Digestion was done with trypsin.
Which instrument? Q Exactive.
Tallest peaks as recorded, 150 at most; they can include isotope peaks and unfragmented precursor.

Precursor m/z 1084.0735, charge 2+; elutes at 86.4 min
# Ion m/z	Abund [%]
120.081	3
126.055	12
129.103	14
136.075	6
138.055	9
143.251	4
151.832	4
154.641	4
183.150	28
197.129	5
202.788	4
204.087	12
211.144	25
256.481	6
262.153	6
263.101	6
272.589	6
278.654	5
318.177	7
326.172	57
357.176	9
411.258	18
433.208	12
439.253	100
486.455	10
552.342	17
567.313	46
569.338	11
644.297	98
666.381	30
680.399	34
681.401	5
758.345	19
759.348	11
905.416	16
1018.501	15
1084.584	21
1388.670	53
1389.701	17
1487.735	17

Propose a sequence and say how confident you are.
IPIDIQVGDVVIFNPNDGNK, probability 98%

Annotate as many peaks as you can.
439.25 (b4); 644.30 (y6); 326.17 (internal PID); 1388.67 (y13); 567.31 (internal PIDIQ); 680.40 (b6); 666.38 (internal PIDIQV); 183.15 (a2); 211.14 (b2); 758.35 (y7); 411.26 (a4); 552.34 (b5); 1487.74 (y14); 905.42 (y8); 1018.50 (y9); 129.10 (y1-H2O); 433.21 (y4); 759.35 (y7 isotope); 357.18 (internal DIQ); 318.18 (y3); 681.40 (b6 isotope); 120.08 (imm F)